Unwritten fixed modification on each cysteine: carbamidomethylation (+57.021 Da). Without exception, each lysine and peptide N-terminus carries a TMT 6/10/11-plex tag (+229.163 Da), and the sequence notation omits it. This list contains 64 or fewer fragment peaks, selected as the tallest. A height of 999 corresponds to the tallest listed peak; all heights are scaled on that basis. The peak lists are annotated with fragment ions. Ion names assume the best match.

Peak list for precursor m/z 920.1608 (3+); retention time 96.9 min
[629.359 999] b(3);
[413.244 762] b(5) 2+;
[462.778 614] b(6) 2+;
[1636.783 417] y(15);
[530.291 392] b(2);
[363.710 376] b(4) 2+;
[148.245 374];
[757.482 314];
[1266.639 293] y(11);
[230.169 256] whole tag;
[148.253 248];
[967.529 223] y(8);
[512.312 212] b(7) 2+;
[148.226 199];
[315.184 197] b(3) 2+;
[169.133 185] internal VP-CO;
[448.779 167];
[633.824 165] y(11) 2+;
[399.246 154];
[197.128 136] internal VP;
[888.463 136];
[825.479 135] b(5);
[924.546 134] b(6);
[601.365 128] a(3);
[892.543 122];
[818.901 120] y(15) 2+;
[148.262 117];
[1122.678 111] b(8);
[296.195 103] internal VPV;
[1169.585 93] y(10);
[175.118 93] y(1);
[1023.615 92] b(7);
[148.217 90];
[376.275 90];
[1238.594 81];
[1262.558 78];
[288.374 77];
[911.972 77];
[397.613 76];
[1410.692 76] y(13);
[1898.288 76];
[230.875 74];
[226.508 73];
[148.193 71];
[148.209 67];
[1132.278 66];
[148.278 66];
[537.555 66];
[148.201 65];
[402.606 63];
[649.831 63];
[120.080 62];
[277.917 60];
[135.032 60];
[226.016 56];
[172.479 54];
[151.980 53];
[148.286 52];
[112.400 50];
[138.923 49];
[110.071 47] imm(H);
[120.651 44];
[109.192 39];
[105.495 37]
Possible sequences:
1) YHVPVVVVPEGSPSDTHEQAILR (98%)
Modifications: only the fixed ones
Elemental formula: C121[13C]4H197N32[15N]O37
Theoretical neutral mass: 2757.4653 Da
Mass error: -1.7 ppm
Bond coverage: 12 of 22
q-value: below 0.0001
Source protein: Dolichyl-diphosphooligosaccharide--protein glycosyltransferase subunit 2 (RPN2, A0ABI8AH34)
Measured neutral mass: 2757.461 Da
Residues the ladder does not order: Y1-H2, P9-E10, G11-S12, S14-D15, T16-L22

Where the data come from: Sampled organism(s): Felis catus. The sample: material: kidney cortex. For digestion, trypsin was used. Data were collected on Orbitrap Fusion Lumos.